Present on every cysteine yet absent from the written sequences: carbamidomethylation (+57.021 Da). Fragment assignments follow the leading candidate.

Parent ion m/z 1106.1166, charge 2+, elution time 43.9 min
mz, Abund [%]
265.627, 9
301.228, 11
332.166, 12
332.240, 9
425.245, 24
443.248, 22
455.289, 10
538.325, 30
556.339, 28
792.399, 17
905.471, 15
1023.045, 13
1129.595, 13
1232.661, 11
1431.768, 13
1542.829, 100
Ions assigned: 792.399 y6; 905.471 y7; 1232.661 y10; 1542.829 y13; 443.248 b4; 556.339 b5; 425.245 b4-H2O; 538.325 b5-H2O
Suggested sequence: IDLTLIPNVVIDLPYIDER (90%)
Mods: none | Elemental formula: C102H167N23O31 | Calculated mass: 2210.2198 Da | Explained intensity: 73% | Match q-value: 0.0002 | Precursor neutral mass: 2210.219 Da

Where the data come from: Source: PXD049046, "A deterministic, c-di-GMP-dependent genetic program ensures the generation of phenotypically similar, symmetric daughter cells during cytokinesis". Species sampled: Myxococcus xanthus. Cells with biotin 100 µM and cephalexin 35 µg/ml for 4 h; RIPA lysis, streptavidin bead enrichment, on-bead trypsin digest, C18 desalting; nanoLC C18 40 min gradient, Orbitrap Exploris 480, data-dependent acquisition. Conditions of this sample: material: cells; treatment: biotin 100 µM and cephalexin 35 µg/ml; time: 4 h; medium: 1% CTT liquid medium; extract: streptavidin enrichment of biotinylated proteins, on-bead tryptic digest. Proteins were subjected to digestion with trypsin. The measurements used Orbitrap Exploris 480 as the mass spectrometer and HCD for fragmentation.